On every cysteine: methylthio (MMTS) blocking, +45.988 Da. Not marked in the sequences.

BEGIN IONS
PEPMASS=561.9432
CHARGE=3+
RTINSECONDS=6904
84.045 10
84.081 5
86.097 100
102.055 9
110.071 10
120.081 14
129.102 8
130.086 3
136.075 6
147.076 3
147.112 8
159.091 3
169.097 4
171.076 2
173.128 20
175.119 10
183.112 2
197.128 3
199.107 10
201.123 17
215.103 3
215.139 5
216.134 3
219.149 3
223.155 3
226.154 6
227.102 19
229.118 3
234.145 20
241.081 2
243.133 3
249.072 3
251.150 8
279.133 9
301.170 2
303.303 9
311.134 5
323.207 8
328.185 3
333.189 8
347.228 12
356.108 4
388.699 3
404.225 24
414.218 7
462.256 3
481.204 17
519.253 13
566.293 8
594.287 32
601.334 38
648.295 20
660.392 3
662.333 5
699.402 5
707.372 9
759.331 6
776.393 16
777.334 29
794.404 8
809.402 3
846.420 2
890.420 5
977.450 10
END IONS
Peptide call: HLDDLISIEEDAGTR (99%)
PTMs: none | Calculated mass: 1682.8111 Da | Error: -2.0 ppm | Share of listed intensity explained: 62% | Backbone bonds with an ion: 11 of 14 | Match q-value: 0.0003 | Protein: M-phase phosphoprotein 8 (Mphosph8, Q3TYA6) | Taxon: Mus musculus | Neutral mass: 1682.808 Da | Residues the ladder does not order: H1-L2, G13-T14
Peak identities:
- imm E-H2O, 84.045
- imm L/I, 86.097
- imm E, 102.055
- imm H, 110.071
- internal IS-CO, 173.128
- y1, 175.119
- internal IS-H2O, 183.112
- internal IS, 201.123
- internal IE-CO, 215.139
- a2, 223.155
- internal LD, 229.118
- internal IE, 243.133
- b2, 251.150
- y3, 333.189
- b7-H2O^2+, 388.699
- y4, 404.225
- b4, 481.204
- y5, 519.253
- a5, 566.293
- b5, 594.287
- y6, 648.295
- b6, 707.372
- y7-H2O, 759.331
- b7-H2O, 776.393
- y7, 777.334
- b7, 794.404
- y8, 890.420
- y9, 977.450

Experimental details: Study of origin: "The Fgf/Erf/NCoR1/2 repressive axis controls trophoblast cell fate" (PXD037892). The sample was sourced from Mus musculus. The sample: strain: TSGFP trophoblast stem cell line; material: trophoblast stem cells; genotype: Tbl1x-3xFlag overexpression; treatment: PD0325901; dose: 3 µM; extract: anti-FLAG co-immunoprecipitation of nuclear extract, on-bead digest; method: Q Exactive HF. Digestion of the proteins employed trypsin. MS2 fragmentation method: HCD.